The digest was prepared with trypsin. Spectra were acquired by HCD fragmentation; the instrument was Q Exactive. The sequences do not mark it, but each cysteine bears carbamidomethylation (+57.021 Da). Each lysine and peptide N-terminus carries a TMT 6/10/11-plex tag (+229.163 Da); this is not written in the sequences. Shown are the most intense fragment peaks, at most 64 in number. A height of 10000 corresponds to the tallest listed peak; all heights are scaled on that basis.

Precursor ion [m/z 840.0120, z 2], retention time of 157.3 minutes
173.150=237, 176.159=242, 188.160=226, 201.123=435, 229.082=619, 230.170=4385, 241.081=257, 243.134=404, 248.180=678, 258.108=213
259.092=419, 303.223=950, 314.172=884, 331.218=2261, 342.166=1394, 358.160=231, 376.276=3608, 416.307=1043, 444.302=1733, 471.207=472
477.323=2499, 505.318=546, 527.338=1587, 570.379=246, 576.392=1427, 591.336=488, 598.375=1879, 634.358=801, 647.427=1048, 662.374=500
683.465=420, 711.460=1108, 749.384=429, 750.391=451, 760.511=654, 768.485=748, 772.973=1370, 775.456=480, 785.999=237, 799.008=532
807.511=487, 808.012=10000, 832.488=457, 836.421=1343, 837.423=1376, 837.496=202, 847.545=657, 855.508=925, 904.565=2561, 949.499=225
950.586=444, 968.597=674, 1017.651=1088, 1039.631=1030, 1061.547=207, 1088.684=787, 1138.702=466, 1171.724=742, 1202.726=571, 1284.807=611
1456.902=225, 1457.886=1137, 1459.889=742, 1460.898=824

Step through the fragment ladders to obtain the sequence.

Precursor at m/z 840.0120 and 2+, hence neutral mass 1678.009 Da.

Reading the y ions from the C-terminus, with water plus a proton (19.018) as the start:
y1 376.276: +357.258 = K(+229.16)
y2 477.323: +101.047 = T
y3 576.392: +99.069 = V
y4 647.427: +71.035 = A
y5 760.511: +113.084 = L/I
y6 847.545: +87.034 = S
y7 904.565: +57.020 = G
y8 1017.651: +113.086 = L/I
y9 1088.684: +71.033 = A
Last y -> MH+ (whole peptide): 590.33 = residues left unassigned

Reading the b ions from the N-terminus, with a proton (1.007) as the start:
b1 331.218: +330.211 = T with the terminal +229.16
b2 444.302: +113.084 = L/I
b3 591.336: +147.034 = M(+15.99)
b4 662.374: +71.038 = A
b5 775.456: +113.082 = L/I
b6 832.488: +57.032 = G

Match = TLM[Oxidation]ALGSLAVTK, mass (calc.) = 1678.010 Da. The mass differences alone cannot distinguish L from I.

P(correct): 0.99
Identified fragments: 376.276 -> y1, 477.323 -> y2, 576.392 -> y3, 647.427 -> y4, 760.511 -> y5, 847.545 -> y6, 904.565 -> y7, 1017.651 -> y8, 1088.684 -> y9, 331.218 -> b1, 444.302 -> b2, 591.336 -> b3, 662.374 -> b4, 775.456 -> b5, 832.488 -> b6, 1171.724 -> y10-CH4SO, 1284.807 -> y11-CH4SO, 527.338 -> b3-CH4SO, 598.375 -> b4-CH4SO, 711.460 -> b5-CH4SO, 768.485 -> b6-CH4SO, 855.508 -> b7-CH4SO, 968.597 -> b8-CH4SO, 1039.631 -> b9-CH4SO, 1138.702 -> b10-CH4SO, 303.223 -> a1, 416.307 -> a2, 808.012 -> precursor-CH4SO^2+, 230.170 -> tag ion